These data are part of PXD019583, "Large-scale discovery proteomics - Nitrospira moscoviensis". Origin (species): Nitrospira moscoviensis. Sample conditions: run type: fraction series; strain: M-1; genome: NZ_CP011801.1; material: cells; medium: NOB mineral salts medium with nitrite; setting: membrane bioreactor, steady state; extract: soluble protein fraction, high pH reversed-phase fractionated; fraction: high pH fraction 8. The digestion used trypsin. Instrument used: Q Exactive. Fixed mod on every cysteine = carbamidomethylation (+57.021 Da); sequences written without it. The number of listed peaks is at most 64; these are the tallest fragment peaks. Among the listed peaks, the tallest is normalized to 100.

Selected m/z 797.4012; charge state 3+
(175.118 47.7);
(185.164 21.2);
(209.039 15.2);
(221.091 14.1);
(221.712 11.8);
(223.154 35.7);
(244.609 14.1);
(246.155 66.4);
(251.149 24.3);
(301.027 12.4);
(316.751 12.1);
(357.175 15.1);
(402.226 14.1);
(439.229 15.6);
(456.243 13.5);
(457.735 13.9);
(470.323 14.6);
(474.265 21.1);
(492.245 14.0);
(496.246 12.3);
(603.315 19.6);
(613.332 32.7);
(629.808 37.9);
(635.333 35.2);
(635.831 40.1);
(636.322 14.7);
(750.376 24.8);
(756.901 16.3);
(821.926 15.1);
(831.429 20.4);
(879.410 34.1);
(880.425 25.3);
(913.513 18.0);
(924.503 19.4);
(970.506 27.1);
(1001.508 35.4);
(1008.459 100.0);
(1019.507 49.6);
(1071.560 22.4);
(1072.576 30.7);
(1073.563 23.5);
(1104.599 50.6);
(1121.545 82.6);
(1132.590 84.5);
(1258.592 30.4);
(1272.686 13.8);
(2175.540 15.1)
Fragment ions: y1 (175.12), y2 (246.16), y4 (474.27), y5 (603.32), y6 (750.38), y7 (879.41), y8 (1008.46), y9 (1121.55), y10 (1258.59), y10++ (629.81), b5 (613.33), b7 (831.43), b9 (1019.51), b10 (1132.59), b11++ (635.33), y15-H2O++ (880.43), b8-H2O++ (457.74), b9-H2O (1001.51), a2 (185.16), a10 (1104.60), int. IH-CO (223.15), int. IH (251.15), int. TSIH (439.23), b11++ isotope (635.83)
ID: LVREDAFTSIHIEEFEVEAR
Chance of being right: 99%
Formula: C106H164N28O35 | Theoretical neutral mass: 2389.1914 Da | Precursor error: -4.0 ppm | Share of listed intensity explained: 71% | Bonds covered: 12 of 19 | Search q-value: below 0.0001 | Precursor neutral mass: 2389.182 Da | Order not shown by the fragments: L1-D5, A6-F7, T8-S9, V17-E18